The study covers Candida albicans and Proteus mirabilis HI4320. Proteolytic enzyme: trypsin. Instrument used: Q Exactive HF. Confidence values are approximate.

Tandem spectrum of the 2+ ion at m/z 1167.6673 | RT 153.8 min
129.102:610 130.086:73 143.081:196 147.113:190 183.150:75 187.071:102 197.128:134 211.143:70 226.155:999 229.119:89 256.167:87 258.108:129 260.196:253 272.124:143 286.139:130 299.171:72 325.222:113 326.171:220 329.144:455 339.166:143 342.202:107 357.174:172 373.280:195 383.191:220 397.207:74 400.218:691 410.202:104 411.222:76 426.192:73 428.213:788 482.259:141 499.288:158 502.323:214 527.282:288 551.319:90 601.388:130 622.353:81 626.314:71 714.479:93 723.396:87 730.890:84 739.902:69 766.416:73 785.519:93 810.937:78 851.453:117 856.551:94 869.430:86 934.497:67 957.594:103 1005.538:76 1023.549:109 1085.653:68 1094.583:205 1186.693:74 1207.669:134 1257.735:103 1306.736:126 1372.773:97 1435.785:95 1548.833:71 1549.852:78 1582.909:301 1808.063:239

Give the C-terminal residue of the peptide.
Lysine, K.

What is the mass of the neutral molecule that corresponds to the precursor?
Evaluating 2 × (m/z − 1.00728) gives 2333.320 Da.

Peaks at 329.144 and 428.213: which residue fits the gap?
Spacing 99.069 -> valine (V), residue mass 99.068.

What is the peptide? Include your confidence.
  AAEGVVPKPLDATQTAALVELLK (confidence 0.99)

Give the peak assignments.
147.11 [y1], 260.20 [y2], 373.28 [y3], 502.32 [y4], 601.39 [y5], 714.48 [y6], 785.52 [y7], 856.55 [y8], 957.59 [y9], 1085.65 [y10], 1186.69 [y11], 1257.74 [y12], 1372.77 [y13], 1582.91 [y15], 1808.06 [y17], 143.08 [b2], 272.12 [b3], 329.14 [b4], 428.21 [b5], 527.28 [b6], 739.90 [b15 2+], 810.94 [b17 2+], 129.10 [y1-H2O], 130.09 [y1-NH3], 410.20 [b5-H2O], 730.89 [b15-H2O 2+], 766.42 [b16-H2O 2+], 400.22 [a5], 499.29 [a6], 183.15 [int PL-CO], 187.07 [int EG], 197.13 [int VP], 211.14 [int PL], 226.16 [int PK], 229.12 [int LD], 256.17 [int GVV], 258.11 [int AEG], 286.14 [int EGV], 325.22 [int VPK], 326.17 [int PLD], 342.20 [int LVE], 357.17 [int AEGV], 397.21 [int PLDA], 551.32 [int PKPLD], 622.35 [int PKPLDA], 626.31 [int PLDATQ]

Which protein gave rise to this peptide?
Aconitate hydratase B (acnB, B4F0Y3, Proteus mirabilis), residues 13 to 35.

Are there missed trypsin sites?
None present.

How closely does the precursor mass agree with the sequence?
The theoretical m/z is 1167.6676, which gives an error of -0.2 ppm.